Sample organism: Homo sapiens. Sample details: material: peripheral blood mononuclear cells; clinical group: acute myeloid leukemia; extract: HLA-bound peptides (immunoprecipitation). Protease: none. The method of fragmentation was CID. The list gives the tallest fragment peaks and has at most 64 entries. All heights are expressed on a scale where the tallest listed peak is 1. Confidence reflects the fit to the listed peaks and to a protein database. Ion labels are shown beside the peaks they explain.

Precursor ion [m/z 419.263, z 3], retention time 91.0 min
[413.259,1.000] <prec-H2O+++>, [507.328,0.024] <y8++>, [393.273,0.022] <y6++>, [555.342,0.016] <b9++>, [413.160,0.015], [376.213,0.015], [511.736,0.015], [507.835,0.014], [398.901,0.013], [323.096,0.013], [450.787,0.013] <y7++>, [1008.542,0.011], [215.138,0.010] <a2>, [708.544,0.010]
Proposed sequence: ELLDRILKQK, 45%; alternatively ELLDKILRQK, 40%
More than one peptide fits the precursor and some of the fragments.